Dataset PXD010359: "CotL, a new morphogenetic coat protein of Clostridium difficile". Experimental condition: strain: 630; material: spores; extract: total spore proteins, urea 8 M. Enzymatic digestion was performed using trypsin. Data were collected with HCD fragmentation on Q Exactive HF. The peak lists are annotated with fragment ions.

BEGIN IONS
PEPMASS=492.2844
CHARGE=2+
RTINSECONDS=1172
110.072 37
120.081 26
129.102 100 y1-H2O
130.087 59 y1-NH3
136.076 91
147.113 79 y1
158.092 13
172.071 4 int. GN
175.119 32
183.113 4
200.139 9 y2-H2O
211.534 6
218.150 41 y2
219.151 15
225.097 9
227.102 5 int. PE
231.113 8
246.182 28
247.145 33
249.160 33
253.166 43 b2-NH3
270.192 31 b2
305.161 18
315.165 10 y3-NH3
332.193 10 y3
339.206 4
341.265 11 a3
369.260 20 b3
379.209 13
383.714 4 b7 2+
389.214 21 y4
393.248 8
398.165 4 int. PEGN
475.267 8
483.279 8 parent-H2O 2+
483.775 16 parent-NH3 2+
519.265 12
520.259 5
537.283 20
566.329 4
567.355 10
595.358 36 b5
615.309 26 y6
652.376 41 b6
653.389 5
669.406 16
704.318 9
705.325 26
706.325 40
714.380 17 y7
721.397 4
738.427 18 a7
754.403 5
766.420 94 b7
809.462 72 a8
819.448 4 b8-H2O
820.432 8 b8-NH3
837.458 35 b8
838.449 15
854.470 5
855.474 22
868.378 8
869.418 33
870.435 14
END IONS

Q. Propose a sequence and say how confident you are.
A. IRVPEGNAK 99%

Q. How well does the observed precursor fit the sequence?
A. Theoretical m/z = 492.2853, thus error = -1.8 ppm.

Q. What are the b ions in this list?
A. b2, b3, b5, b6, b7 and b8.